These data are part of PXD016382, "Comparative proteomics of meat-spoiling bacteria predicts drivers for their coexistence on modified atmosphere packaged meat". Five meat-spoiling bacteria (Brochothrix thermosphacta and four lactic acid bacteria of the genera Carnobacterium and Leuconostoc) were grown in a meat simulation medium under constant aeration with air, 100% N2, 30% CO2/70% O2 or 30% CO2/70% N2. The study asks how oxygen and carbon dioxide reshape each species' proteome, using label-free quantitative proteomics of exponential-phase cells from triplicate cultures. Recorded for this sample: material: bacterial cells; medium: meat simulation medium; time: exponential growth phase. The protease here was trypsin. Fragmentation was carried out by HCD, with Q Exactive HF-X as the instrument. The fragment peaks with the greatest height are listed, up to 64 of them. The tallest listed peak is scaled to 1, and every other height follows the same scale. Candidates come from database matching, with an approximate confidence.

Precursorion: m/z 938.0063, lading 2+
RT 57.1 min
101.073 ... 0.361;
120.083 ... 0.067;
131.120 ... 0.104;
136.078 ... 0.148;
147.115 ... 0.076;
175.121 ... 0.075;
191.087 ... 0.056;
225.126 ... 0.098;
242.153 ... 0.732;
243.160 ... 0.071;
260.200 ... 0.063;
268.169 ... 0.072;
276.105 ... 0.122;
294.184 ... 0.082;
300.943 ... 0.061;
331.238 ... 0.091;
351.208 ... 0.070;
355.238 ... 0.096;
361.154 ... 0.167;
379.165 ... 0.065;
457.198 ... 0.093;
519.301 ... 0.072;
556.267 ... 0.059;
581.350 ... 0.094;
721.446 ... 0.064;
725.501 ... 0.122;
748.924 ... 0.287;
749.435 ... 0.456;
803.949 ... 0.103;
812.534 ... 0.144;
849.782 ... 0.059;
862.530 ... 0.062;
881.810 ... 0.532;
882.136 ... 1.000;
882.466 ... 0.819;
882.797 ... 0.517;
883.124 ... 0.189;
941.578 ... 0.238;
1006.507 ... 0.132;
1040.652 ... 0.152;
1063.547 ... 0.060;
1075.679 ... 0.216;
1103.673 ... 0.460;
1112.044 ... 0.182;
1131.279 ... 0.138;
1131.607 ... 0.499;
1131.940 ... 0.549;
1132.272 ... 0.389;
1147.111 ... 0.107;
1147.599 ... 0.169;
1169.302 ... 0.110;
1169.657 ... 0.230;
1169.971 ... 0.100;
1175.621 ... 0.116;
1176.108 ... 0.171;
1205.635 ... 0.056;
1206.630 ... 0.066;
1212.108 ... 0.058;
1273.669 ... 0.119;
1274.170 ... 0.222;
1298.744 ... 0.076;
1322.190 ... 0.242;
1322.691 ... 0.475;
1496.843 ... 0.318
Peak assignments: 147.115 -> y1, 260.200 -> y2, 331.238 -> y3, 725.501 -> y7, 812.534 -> y8, 941.578 -> y9, 1040.652 -> y10, 1298.744 -> y12, 1496.843 -> y14, 748.924 -> y14++, 379.165 -> b3, 803.949 -> y15-H2O++, 361.154 -> b3-H2O, 101.073 -> immonium Q, 136.078 -> immonium Y
Leading candidate: YSQPTEEVESPLALALK, very strong
Modified residues: none; Chemical formula: C84H135N19O29; Calculated monoisotopic mass: 1873.9673 Da; Error: +16.4 ppm; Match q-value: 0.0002; Protein: DNA topoisomerase (RAK27_06545, A0AAW9JPC2); Taxon: Carnobacterium maltaromaticum; Observed mass: 1873.998 Da; Order taken from the database: Y1-Q3, P4-T5, P11-L14